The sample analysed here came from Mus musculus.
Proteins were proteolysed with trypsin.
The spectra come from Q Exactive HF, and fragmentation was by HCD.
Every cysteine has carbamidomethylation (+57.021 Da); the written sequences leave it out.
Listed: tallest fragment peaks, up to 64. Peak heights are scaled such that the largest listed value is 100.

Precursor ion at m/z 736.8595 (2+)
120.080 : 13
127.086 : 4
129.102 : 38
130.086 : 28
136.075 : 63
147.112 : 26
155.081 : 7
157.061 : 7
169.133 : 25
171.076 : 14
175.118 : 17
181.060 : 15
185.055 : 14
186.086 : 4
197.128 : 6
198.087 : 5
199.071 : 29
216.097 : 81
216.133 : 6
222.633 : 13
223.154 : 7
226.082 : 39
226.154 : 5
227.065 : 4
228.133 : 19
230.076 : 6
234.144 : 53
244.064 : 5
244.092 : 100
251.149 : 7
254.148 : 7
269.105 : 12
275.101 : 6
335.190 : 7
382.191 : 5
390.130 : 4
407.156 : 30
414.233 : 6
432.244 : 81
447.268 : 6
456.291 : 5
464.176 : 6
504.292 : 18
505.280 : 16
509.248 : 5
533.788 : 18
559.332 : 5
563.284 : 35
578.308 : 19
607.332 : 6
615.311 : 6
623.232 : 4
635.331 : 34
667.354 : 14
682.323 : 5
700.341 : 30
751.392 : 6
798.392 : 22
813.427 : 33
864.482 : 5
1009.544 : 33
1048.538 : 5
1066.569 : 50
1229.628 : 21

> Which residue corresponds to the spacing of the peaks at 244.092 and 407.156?
The residue matching the gap of 163.064 is tyrosine (Y), residue mass 163.063.

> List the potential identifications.
NEYGPVLHMPTSK
Estimated probability: 99%

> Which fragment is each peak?
127.086,GP-CO internal
129.102,y(1)-H2O
130.086,y(1)-NH3
136.075,Imm-Y
147.112,y(1)
155.081,GP internal
169.133,PV-CO internal
197.128,PV internal
216.097,a(2)
216.133,y(2)-H2O
223.154,LH-CO internal
226.082,b(2)-H2O
227.065,b(2)-NH3
234.144,y(2)
244.092,b(2)
251.149,LH internal
254.148,GPV internal
269.105,HM internal
335.190,y(3)
382.191,LHM internal
390.130,b(3)-NH3
407.156,b(3)
414.233,y(4)-H2O
432.244,y(4)
447.268,PVLH internal
464.176,b(4)
505.280,y(9)^2+
533.788,y(10)^2+
563.284,y(5)
578.308,PVLHM internal
700.341,y(6)
813.427,y(7)
1009.544,y(9)
1066.569,y(10)
1229.628,y(11)

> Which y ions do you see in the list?
y1, y2, y3, y4, y5, y6, y7, y9, y10 and y11.

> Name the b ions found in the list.
b2, b3 and b4.